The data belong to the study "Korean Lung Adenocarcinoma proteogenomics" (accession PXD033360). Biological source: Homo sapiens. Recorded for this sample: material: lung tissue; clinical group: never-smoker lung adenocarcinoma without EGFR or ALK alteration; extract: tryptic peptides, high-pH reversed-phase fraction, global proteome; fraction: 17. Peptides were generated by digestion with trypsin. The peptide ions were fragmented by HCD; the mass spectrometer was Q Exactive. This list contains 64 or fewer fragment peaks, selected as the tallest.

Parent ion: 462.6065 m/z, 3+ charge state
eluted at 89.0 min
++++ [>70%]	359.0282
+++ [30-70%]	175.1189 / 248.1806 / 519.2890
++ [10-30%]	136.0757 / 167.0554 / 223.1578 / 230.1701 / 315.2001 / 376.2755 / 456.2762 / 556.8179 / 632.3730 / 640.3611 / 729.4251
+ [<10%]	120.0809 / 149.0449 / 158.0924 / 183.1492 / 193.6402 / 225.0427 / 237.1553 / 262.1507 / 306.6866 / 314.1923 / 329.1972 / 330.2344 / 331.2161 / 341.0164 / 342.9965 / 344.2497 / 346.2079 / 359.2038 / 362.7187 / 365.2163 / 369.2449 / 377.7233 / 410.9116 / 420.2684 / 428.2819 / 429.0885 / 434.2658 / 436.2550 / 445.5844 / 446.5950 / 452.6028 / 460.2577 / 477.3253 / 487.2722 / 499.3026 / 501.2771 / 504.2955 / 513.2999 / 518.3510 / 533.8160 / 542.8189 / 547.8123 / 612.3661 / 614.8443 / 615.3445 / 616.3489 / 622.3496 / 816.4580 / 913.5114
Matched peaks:
- y1, 175.1189
- y5, 519.2890
- y6, 632.3730
- y7, 729.4251
- y7^2, 365.2163
- y8, 816.4580
- y9, 913.5114
- b1^2, 193.6402
- b2^2, 237.1553
- b4^2, 329.1972
- b5^2, 377.7233
- b6^2, 434.2658
- b8^2, 513.2999
- b9^2, 556.8179
- y1-NH3, 158.0924
- y5-H2O, 501.2771
- y6-NH3, 615.3445
- b2-NH3, 456.2762
- b4-NH3, 640.3611
- b8-H2O^2, 504.2955
- b9-H2O^2, 547.8123
- cleaved tag, 230.1701
Peptide call: (tmt)-RSPSPLGTSVR (confidence 0.99)
Chemical formula: C56[13C]4H105N18[15N]O18; Precursor error: -0.9 ppm; Bonds covered: 9 of 10; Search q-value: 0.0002; Taxon: Homo sapiens; Observed mass: 1384.798 Da; Residues whose order the peaks leave open: G7-T8